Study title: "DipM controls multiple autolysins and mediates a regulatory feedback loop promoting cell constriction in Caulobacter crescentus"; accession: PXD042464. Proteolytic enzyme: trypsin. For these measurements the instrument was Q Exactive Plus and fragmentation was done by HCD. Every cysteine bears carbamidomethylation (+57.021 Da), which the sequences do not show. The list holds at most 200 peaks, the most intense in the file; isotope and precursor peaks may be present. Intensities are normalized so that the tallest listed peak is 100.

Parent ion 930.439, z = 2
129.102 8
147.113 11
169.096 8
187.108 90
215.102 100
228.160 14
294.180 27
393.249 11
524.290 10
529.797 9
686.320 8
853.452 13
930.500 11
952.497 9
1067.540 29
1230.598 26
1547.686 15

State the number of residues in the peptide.
16 residues in total.

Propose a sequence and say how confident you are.
DVVDNSYDVSELMVFK, confident, 99%

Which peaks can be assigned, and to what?
  215.102 b2
  187.108 a2
  1067.540 y9
  294.180 y2
  1230.598 y10
  853.452 y7
  147.113 y1
  393.249 y3
  524.290 y4
  129.102 y1-H2O

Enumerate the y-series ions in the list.
y1, y2, y3, y4, y7, y9 and y10.

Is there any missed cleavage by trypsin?
None present.

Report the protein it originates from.
Dimeric ferredoxin-like protein (CCNA_02350, A0A0H3C9L3), residues 81 to 96.

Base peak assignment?
The annotation at m/z 215.102 is b2, which stands for the first 2 residues (DV), charge 1+.